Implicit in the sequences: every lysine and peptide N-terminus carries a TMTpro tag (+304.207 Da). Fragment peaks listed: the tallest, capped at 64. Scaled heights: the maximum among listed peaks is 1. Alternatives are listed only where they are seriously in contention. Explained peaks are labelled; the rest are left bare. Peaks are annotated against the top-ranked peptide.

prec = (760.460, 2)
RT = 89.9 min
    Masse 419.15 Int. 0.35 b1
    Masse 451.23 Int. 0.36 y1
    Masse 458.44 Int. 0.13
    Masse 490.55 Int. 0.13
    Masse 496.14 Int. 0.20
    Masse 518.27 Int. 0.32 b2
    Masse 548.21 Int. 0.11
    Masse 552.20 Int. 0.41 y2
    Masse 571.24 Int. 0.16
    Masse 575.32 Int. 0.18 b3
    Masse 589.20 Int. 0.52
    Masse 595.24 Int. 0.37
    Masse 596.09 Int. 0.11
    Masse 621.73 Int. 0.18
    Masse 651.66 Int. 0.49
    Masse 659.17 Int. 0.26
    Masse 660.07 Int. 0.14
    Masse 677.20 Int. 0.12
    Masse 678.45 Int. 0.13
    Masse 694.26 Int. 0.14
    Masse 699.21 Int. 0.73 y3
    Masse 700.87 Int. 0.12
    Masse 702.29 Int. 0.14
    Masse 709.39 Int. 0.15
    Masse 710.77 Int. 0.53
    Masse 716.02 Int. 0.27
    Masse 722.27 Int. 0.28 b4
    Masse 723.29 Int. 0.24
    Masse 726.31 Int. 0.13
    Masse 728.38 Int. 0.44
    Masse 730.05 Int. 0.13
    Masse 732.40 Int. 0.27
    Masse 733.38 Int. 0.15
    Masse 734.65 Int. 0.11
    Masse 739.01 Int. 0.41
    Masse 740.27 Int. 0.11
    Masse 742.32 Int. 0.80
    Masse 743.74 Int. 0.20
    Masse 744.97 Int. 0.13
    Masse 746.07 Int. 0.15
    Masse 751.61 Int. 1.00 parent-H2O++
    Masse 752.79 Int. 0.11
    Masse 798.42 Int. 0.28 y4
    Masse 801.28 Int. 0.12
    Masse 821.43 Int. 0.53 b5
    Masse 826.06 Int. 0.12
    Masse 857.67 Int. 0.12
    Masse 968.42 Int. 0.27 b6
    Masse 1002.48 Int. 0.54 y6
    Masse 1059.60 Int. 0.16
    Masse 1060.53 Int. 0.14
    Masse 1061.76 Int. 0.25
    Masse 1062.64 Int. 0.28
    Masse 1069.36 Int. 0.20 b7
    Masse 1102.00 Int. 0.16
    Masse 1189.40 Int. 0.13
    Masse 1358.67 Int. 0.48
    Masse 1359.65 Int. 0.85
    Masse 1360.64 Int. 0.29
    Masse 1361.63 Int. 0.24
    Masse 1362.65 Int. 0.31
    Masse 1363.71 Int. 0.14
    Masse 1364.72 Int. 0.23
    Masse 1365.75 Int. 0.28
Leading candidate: NVGFVFTK, 99%
PTMs: only the fixed ones
Formula: C60[13C]14H116N12[15N]4O17
Calculated mass: 1518.9055 Da
Intensity explained: 31%
Backbone bonds with an ion: 7 of 7
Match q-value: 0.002
Observed mass: 1518.905 Da
Order not shown by the fragments: none

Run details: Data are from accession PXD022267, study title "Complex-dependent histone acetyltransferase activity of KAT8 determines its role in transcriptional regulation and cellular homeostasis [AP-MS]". The sample is from Homo sapiens. The study examines how the acetyltransferase KAT8 acts within the NSL and MSL complexes in human cells. For this interactome part, FLAG-tagged NSL complex members (KANSL2, KANSL3, KAT8) were immunoprecipitated from THP-1 cells and compared with parental THP-1 cells, four replicates each, multiplexed with TMTpro. Experimental condition: strain: THP-1; material: cells, anti-FLAG immunoprecipitate; treatment: anti-FLAG pull-down; mixed bait: parental, FLAG-KANSL2, FLAG-KANSL3, FLAG-KAT8. The digest was prepared with trypsin. MS instrument: Orbitrap Fusion Lumos | fragmentation: CID. Fragments were measured at unit resolution, so match them within 0.5 m/z.